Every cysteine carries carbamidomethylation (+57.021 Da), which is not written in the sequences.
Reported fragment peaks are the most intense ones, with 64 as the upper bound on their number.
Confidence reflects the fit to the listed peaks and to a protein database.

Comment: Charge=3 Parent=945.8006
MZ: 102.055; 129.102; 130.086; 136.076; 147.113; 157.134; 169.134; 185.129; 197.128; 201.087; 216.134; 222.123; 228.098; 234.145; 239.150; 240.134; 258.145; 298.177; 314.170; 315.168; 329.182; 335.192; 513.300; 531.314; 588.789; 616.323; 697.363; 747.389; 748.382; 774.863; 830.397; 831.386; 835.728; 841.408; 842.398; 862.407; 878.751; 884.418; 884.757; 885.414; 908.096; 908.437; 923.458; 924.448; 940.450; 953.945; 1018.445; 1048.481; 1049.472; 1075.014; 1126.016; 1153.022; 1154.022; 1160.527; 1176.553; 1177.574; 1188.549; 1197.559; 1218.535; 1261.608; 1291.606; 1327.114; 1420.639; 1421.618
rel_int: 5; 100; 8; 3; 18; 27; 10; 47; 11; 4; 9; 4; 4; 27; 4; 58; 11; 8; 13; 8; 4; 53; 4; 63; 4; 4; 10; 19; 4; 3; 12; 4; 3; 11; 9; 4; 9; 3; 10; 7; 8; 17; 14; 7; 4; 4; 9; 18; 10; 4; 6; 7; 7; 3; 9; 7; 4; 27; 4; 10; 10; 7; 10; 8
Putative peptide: IAEKGSTIETEQKEDKGEDSEPVTSK
Certainty: very high
Modified residues: none; Molecular formula: C117H195N31O50; Protein's organism: Homo sapiens; Residues the ladder does not order: G5-T7, I8-E9, T10-Q12, G17-E18, S20-E21, P22-V23
Ion assignments:
102.06 → imm E
129.10 → y1-H2O
130.09 → y1-NH3
147.11 → y1
157.13 → a2
169.13 → int(PV-CO)
185.13 → b2
197.13 → int(PV)
201.09 → int(AE)
216.13 → y2-H2O
234.15 → y2
240.13 → int(EK-H2O)
258.15 → int(EK)
298.18 → int(PVT)
314.17 → b3
315.17 → int(EKG)
329.18 → int(AEK)
335.19 → y3
513.30 → y5-H2O
531.31 → y5
588.79 → y11++
747.39 → y7
774.86 → y14++
830.40 → b15++
841.41 → y23+++
862.41 → y8
884.42 → y24+++
884.76 → y24+++ M+1
908.10 → y25+++
908.44 → y25+++ M+1
953.95 → y17++
1048.48 → y10
1075.01 → y19++
1153.02 → b21++
1160.53 → y21-NH3++
1176.55 → y11
1188.55 → y22-H2O++
1197.56 → y22++
1261.61 → y23++
1291.61 → y12
1420.64 → y13

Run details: Taxonomy: Homo sapiens. Conditions of this sample: material: breast tumour tissue (FFPE) spiked with super-SILAC mix. Cleaved with trypsin. Note that fragmentation was by HCD.